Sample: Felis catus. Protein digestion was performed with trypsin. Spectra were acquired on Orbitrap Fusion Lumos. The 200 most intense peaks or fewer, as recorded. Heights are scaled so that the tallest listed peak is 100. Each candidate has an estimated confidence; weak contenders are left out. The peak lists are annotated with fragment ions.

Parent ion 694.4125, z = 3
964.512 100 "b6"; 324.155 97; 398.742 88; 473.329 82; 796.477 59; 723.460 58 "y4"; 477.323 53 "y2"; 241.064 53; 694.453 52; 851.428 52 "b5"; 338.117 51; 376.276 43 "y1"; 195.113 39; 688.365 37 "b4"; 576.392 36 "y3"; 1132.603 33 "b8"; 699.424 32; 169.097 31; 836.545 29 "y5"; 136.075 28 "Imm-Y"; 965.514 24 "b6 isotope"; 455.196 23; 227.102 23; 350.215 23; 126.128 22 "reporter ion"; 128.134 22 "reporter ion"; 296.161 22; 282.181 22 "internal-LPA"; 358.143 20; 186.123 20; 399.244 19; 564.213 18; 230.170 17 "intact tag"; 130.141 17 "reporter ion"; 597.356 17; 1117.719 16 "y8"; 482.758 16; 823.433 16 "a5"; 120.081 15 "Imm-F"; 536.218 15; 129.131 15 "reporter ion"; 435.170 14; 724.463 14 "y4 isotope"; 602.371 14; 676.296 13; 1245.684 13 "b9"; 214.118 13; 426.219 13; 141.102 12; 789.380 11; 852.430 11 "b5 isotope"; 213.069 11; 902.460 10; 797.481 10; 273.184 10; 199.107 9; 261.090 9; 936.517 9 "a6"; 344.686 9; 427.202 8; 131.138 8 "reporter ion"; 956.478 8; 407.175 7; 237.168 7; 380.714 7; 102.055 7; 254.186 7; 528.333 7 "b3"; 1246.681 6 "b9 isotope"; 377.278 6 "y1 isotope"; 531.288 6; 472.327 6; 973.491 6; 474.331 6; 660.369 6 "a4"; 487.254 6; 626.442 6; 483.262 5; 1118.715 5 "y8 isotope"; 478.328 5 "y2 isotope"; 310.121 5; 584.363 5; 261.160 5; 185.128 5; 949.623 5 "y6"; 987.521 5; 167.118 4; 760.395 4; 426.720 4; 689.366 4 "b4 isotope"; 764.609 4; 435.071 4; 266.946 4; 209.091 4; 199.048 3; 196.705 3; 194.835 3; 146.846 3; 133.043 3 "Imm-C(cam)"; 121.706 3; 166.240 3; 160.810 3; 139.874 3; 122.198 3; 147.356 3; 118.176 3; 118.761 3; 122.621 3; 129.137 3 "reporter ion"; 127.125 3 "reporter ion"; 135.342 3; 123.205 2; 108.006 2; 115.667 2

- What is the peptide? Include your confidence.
  [TMT6plex]-ALNC[Carbamidomethyl]YLPAIIFVTK[TMT6plex]
Match confidence: confident
Close rivals: none found

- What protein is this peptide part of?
  C-C motif chemokine (CCL16, A0ABI7YZ07), residues 55 to 68.

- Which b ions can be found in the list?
  b3, b4, b5, b6, b8 and b9.

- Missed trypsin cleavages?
  None present.

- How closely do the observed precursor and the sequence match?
  With a calculated m/z of 694.4126, the error comes to -0.2 ppm.